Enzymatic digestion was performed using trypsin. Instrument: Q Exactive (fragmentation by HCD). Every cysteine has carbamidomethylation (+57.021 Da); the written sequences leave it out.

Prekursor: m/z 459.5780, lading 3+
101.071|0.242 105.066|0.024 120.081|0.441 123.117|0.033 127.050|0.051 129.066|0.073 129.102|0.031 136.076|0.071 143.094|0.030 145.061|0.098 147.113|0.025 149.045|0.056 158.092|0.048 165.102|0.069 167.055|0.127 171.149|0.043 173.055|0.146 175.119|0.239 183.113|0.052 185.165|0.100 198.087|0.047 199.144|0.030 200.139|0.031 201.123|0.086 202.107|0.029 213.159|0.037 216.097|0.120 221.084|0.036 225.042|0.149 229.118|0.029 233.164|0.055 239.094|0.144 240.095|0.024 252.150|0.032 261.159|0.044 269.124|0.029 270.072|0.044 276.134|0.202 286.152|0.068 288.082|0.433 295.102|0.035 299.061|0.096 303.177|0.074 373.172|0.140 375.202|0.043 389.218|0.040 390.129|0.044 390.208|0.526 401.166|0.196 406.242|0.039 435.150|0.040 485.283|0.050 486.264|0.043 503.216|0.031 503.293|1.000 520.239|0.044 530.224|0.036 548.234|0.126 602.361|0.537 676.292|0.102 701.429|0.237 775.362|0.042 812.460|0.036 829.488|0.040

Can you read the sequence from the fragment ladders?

For the precursor at m/z 459.5780 in charge state 3+, the neutral mass is 1375.712 Da.

Series: y; read from: C-terminus; start: water plus a proton (19.018):
y1 175.119: +156.101 = R
y2 303.177: +128.058 = Q
y3 390.208: +87.031 = S
y4 503.293: +113.085 = L/I
y5 602.361: +99.068 = V
y6 701.429: +99.068 = V
y7 829.488: +128.059 = Q
Remainder from the last y ion to MH+: 547.23 = a stretch of undetermined residues

In the b series, reading runs from the N-terminus and begins at a proton (1.007):
b2 173.055: +172.048 = perhaps D + G (order unknown)
b3 288.082: +115.027 = D
b4 401.166: +113.084 = L/I
b5 548.234: +147.068 = F
b6 676.292: +128.058 = Q
b7 775.362: +99.070 = V

Together the steps give [172.048 Da]DLFQVVLSQR, with each open stretch written as its mass. Each L may be isoleucine.

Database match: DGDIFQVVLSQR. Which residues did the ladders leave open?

The gap of 172.048 is DG, calculated 172.048.
Whole peptide: calculated 1375.710 Da, measured 1375.712.

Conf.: almost certain
Fragment matches: 503.293 = y4; 602.361 = y5; 390.208 = y3; 120.081 = imm(F); 288.082 = b3; 101.071 = imm(Q); 175.119 = y1; 701.429 = y6; 276.134 = FQ internal; 401.166 = b4; 173.055 = b2; 373.172 = a4; 548.234 = b5; 216.097 = SQ internal; 676.292 = b6; 185.165 = VL-CO internal; 145.061 = a2; 201.123 = LS internal; 303.177 = y2; 286.152 = y2-NH3; 233.164 = IF-CO internal; 183.113 = LS-H2O internal; 485.283 = y4-H2O; 158.092 = y1-NH3; 198.087 = SQ-H2O internal; 261.159 = IF internal; 270.072 = b3-H2O; 520.239 = a5; 171.149 = VV-CO internal; 375.202 = FQV internal; 486.264 = y4-NH3; 775.362 = b7; 829.488 = y7; 389.218 = IFQ internal; 406.242 = y7-H2O²⁺; 213.159 = VL internal; 530.224 = b5-H2O; 812.460 = y7-NH3; 252.150 = y4²⁺; 199.144 = VV internal; 229.118 = DI internal